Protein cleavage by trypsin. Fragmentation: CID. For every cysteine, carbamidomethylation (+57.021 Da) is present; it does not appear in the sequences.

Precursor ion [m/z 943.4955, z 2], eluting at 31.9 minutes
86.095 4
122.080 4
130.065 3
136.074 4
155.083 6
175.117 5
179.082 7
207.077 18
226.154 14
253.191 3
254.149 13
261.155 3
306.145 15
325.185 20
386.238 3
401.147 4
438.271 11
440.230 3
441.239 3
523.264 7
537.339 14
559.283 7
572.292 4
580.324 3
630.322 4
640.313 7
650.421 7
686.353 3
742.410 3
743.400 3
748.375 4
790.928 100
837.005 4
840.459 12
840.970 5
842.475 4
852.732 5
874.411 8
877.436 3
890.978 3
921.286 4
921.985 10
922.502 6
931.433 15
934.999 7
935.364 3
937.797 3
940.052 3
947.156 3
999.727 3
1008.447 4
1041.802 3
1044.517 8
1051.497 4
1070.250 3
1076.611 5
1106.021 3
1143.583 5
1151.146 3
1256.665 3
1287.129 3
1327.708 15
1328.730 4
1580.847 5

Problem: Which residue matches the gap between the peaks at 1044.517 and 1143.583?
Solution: The gap amounts to 99.066; the matching residue is valine (V) at residue mass 99.068.

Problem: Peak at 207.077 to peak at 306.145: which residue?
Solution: The distance between the peaks is 99.068, which fits the residue mass of valine (V), 99.068.

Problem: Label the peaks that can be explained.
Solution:
175.117,y1
440.230,y3
640.313,y5
874.411,y7
931.433,y8
1044.517,y9
1143.583,y10
572.292,y10++
1256.665,y11
1327.708,y12
742.410,y14++
1580.847,y15
790.928,y15++
840.459,y16++
207.077,b1
306.145,b2
559.283,b5
630.322,b6
743.400,b7
842.475,b8
179.082,a1
254.149,int. VPG
325.185,int. PGVA
438.271,int. PGVAL
537.339,int. PGVALV
86.095,L/I immonium
136.074,Y immonium

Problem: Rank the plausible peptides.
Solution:
  (carb)-YVPGVALVLGFSEAHQR	fairly high, 90%

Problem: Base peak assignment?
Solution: m/z: 790.928 | Ion: y15++ | Description: the last 15 residues (PGVALVLGFSEAHQR), charge 2+